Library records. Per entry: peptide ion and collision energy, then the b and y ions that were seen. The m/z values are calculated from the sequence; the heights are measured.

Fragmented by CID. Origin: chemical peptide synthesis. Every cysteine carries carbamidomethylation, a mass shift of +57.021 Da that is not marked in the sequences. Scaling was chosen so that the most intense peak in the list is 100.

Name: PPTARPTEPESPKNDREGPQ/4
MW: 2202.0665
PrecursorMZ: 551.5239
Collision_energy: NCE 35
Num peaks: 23
425.725 3 b8++
463.577 1 b13+++
472.233 2 y8++
501.591 1 b14+++
520.760 5 y9++
523.299 9 b5
538.772 8 b10++
564.276 6 y10++
582.288 12 b11++
586.294 4 y5
591.967 1 b16+++
630.815 1 b12++
634.982 2 b17+++
636.645 2 y17+++
653.989 5 b18+++
670.328 17 y18+++
677.323 8 y12++
694.862 4 b13++
701.321 2 y6
702.679 100 y19+++
815.364 9 y7
840.895 1 y15++
850.442 1 b8

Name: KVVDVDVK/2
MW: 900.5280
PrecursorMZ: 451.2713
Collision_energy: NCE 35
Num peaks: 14
147.113 6 y1
228.171 13 b2
246.181 79 y2
327.239 2 b3
337.690 1 y6++
361.208 1 y3
442.266 11 b4
460.277 11 y4
541.334 2 b5
575.304 6 y5
656.361 100 b6
674.372 32 y6
755.430 5 b7
773.440 31 y7

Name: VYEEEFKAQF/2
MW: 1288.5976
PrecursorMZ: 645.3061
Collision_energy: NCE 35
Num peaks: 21
263.139 16 b2
294.145 5 y2
365.182 5 y3
392.182 9 b3
463.219 1 b7++
493.277 22 y4
498.737 2 b8++
514.240 6 y8++
521.224 11 b4
562.767 100 b9++
595.772 11 y9++
640.345 2 y5
650.267 2 b5
769.388 17 y6
797.335 23 b6
898.430 26 y7
925.430 16 b7
996.467 20 b8
1027.473 40 y8
1124.526 29 b9
1190.536 1 y9

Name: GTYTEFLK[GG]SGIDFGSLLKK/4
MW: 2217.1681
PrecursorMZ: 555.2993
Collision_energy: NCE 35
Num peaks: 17
396.753 8 y7++
454.266 1 y8++
469.605 19 y12+++
507.300 8 y13+++
510.808 2 y9++
527.764 4 b8++
539.319 7 y10++
582.835 29 y11++
599.791 4 b10++
633.019 19 y16+++
687.374 100 y17+++
699.298 1 b6
703.904 6 y12++
713.846 1 b12++
760.446 1 y13++
812.383 1 b7
833.980 1 y14++